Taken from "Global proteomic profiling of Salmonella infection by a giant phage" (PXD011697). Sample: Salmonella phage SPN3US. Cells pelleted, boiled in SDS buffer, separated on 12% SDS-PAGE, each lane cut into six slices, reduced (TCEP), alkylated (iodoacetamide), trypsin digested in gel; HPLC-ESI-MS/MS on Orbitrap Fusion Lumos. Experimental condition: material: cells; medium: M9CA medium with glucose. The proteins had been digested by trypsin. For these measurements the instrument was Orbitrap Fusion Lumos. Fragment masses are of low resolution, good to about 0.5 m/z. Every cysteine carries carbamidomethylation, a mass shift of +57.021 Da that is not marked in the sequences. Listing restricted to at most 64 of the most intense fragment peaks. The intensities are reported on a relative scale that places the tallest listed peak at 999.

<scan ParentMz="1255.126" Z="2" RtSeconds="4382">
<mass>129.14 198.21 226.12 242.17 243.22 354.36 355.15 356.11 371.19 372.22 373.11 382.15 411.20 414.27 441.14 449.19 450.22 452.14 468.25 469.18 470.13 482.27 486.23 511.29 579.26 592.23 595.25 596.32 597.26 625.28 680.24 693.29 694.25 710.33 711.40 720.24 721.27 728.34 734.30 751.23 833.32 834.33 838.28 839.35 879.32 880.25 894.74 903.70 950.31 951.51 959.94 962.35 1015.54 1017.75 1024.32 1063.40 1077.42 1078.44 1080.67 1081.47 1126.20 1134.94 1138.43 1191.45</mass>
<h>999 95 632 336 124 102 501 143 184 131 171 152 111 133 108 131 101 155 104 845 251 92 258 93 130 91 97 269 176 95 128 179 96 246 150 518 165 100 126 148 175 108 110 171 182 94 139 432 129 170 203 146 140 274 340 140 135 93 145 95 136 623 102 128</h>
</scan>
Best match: LKPQENPNAQAIQDELKEIDSE (confidence 0.98)
PTMs: none | Theoretical neutral mass: 2508.2344 Da | Bonds covered: 10 of 21 | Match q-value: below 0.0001 | Precursor neutral mass: 2508.237 Da
Fragment assignments: 242.17 (b2); 449.19 (b4-H2O); 579.26 (b5-NH3); 592.23 (y5); 596.32 (b5); 693.29 (b6-NH3); 694.25 (b6-NH3 iso1); 710.33 (b6); 711.40 (b6 iso1); 720.24 (y6); 721.27 (y6 iso1); 833.32 (y7); 834.33 (y7 iso1); 962.35 (y8); 1024.32 (b18(2+)); 1077.42 (y9); 1078.44 (y9 iso1); 1134.94 (y20(2+)); 1191.45 (b11)